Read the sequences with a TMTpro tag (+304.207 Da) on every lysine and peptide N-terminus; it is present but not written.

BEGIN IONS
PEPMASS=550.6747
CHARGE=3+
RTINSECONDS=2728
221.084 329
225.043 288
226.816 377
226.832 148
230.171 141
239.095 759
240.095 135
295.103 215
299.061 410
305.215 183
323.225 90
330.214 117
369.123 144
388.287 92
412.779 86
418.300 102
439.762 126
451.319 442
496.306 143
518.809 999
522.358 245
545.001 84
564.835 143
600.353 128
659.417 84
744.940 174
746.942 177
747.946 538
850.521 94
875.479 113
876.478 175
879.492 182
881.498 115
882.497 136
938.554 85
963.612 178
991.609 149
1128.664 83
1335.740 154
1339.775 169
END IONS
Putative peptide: RFAQAIHAK (95%)
Modifications: only the fixed ones | Mass error: +0.0 ppm | Intensity explained: 25% | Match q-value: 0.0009 | Measured neutral mass: 1649.002 Da
Peak annotations: 305.215 is whole tag | 330.214 is y3 2+ | 439.762 is b5 2+ | 451.319 is y1 | 496.306 is b6 2+ | 522.358 is y2 | 545.001 is precursor-NH3 3+ | 564.835 is b7 2+ | 600.353 is b8 2+ | 659.417 is y3 | 963.612 is a6 | 991.609 is b6 | 1128.664 is b7

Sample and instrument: Protease: trypsin. Spectra were acquired on Orbitrap Fusion Lumos.